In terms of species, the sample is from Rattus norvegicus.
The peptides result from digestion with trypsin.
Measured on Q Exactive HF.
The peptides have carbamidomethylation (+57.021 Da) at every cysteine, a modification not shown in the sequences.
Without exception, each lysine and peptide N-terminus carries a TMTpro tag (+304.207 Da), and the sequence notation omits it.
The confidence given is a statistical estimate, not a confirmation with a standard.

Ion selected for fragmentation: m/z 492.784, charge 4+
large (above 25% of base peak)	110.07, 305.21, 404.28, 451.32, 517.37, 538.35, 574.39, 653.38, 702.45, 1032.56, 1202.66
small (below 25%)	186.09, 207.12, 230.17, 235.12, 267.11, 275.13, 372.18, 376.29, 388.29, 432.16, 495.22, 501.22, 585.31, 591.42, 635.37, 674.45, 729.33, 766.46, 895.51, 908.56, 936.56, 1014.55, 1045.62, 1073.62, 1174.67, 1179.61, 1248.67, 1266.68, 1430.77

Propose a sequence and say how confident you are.
VLGQPHHELDSK, 99%

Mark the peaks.
404.28 b1; 538.35 y2; 451.32 y1; 574.39 b3; 110.07 H immonium; 517.37 b2; 702.45 b4; 305.21 cleaved tag; 653.38 y3; 1202.66 b8; 1032.56 y6; 936.56 b6; 376.29 a1; 235.12 internal-PH; 766.46 y4; 1045.62 a7; 729.33 internal-PHHELD; 895.51 y5; 1073.62 b7; 1266.68 y8; 501.22 internal-PHHE; 267.11 internal-HE; 908.56 a6; 495.22 internal-HELD; 372.18 internal-PHH; 207.12 internal-PH-28; 585.31 y7(2+); 1430.77 b10; 1014.55 y6-18; 1174.67 a8; 275.13 internal-HH; 674.45 a4; 635.37 y3-18; 186.09 internal-GQ; 1248.67 y8-18

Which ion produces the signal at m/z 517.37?
That peak, m/z 517.37, is b2: the first 2 residues (VL), charge 1+.

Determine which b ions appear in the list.
b1, b2, b3, b4, b6, b7, b8 and b10.

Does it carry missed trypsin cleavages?
Missed cleavages: none.

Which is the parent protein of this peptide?
Musashi RNA-binding protein 2 (Msi2, A0A8I6GG20), residues 78 to 89 (other genes whose proteins hold it: 1).